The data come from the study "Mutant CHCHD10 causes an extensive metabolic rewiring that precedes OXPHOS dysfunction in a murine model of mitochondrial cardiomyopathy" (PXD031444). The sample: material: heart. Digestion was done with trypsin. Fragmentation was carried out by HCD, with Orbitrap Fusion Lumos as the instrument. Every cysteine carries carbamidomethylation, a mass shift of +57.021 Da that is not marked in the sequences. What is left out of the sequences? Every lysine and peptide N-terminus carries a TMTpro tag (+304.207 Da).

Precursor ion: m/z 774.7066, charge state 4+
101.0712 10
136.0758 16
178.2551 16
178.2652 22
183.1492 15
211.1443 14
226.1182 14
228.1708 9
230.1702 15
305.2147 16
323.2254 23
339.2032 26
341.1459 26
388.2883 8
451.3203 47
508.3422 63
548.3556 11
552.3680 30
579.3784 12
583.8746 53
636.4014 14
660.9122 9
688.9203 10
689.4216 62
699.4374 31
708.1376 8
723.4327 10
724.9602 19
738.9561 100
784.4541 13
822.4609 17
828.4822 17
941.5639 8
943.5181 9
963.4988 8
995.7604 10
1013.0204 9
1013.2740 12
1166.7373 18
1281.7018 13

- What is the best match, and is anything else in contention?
  * VKTSAAPGGVPLQPQDLEFTK (0.99)

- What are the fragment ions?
  101.0712	immonium Q
183.1492	int(PL-CO)
211.1443	int(PL)
226.1182	int(QP)
305.2147	intact tag
339.2032	int(PLQ)
341.1459	int(PQD)
451.3203	y1
548.3556	b5 2+
552.3680	y2
583.8746	b6 2+
660.9122	b8 2+
689.4216	b9 2+
699.4374	y3
738.9561	b10 2+
828.4822	y4
941.5639	y5
1166.7373	b6
1281.7018	y8

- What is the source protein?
  Cytochrome b-c1 complex subunit 2, mitochondrial (Uqcrc2, Q9DB77), residues 22 to 42.